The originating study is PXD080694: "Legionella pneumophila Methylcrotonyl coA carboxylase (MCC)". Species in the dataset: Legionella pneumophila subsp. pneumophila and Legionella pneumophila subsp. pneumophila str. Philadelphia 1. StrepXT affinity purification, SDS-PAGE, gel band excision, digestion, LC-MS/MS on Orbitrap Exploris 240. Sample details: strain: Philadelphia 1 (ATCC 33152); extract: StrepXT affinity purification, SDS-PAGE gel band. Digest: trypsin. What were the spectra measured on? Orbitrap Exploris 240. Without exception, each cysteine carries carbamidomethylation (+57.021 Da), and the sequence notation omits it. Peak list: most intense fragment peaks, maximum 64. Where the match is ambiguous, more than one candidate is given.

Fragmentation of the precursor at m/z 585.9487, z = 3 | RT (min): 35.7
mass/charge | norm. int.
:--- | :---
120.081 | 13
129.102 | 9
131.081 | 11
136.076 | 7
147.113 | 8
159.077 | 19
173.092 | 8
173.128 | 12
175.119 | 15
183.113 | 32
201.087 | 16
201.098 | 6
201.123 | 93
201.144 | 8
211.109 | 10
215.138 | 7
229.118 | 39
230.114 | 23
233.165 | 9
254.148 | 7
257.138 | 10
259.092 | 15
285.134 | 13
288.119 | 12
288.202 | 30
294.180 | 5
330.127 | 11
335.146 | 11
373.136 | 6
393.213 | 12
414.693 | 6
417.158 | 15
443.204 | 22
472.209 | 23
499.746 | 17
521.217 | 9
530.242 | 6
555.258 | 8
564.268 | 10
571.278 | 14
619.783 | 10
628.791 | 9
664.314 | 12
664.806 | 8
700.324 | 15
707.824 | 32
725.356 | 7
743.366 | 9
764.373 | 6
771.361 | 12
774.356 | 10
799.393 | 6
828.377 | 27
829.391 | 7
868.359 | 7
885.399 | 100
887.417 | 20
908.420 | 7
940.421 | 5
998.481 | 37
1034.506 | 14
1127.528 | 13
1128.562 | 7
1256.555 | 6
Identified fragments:
| m/z | ion |
|---|---|
| 885.40 | y8 |
| 201.12 | a2 |
| 229.12 | b2 |
| 998.48 | y9 |
| 707.82 | y13++ |
| 828.38 | y7 |
| 472.21 | y3 |
| 443.20 | y8++ |
| 159.08 | SA internal |
| 499.75 | y9++ |
| 201.09 | AE internal |
| 700.32 | y5 |
| 175.12 | y1 |
| 259.09 | EE internal |
| 571.28 | y4 |
| 1127.53 | y10 |
| 288.12 | SAE internal |
| 664.31 | y12++ |
| 771.36 | y6 |
| 131.08 | SA-CO internal |
| 335.15 | y2 |
| 564.27 | y10++ |
| 619.78 | y11-H2O++ |
| 211.11 | b2-H2O |
| 628.79 | y11++ |
| 555.26 | y10-H2O++ |
| 173.09 | AE-CO internal |
| 414.69 | y7++ |
| 764.37 | y14++ |
| 1256.56 | y11 |
What it could be: {"EVISAEELGGAEVHCR": "99%"}
Mods: only the fixed ones
Elemental formula: C72H118N22O27S
Explained intensity: 63%
Backbone bonds with an ion: 14 of 15
From protein: Propionyl CoA carboxylase beta subunit (lpg1827, Q5ZUH1)
Protein positions: 225-240
Organism: Legionella pneumophila
Precursor neutral mass: 1754.824 Da
Residues whose order the peaks leave open: E1-V2